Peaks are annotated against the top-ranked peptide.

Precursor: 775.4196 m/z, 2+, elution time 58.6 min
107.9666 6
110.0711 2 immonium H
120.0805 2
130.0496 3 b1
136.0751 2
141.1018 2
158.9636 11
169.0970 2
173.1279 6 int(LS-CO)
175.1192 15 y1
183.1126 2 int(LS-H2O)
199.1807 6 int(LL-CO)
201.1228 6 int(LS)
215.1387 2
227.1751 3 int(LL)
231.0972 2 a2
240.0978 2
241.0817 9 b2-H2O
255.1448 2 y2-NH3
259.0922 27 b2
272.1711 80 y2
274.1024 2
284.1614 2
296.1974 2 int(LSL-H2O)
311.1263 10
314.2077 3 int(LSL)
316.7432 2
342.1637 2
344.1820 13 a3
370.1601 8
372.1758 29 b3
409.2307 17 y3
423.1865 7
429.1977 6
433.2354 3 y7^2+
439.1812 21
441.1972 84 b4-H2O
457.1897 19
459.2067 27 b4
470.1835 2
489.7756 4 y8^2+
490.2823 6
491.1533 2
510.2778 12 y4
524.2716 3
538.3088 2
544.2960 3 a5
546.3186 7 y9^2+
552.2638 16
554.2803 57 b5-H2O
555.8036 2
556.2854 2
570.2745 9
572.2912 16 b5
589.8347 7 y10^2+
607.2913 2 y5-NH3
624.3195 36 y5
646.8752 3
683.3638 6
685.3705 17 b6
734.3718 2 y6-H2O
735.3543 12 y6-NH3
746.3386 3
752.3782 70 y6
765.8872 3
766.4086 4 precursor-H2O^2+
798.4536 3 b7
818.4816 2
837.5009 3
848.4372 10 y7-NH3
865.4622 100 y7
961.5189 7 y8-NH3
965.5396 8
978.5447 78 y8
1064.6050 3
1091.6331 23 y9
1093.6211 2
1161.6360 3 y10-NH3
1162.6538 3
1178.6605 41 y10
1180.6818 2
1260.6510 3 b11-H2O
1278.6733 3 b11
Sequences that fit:
- [Formyl]-TELSLLLQNTHPR | strong, 90%
Molecular formula: C67H112N20O22
Calculated mass: 1548.8260 Da
Intensity explained: 82%
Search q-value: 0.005
Species: Homo sapiens
Precursor neutral mass: 1548.825 Da
Order not shown by the fragments: none

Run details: Derived from Homo sapiens. Sample conditions: strain: HEK293T; material: cells; extract: GST-linear TUBE pulldown, in-gel tryptic digest. The protein sample was treated with trypsin for digestion. Instrument: Q Exactive, HCD.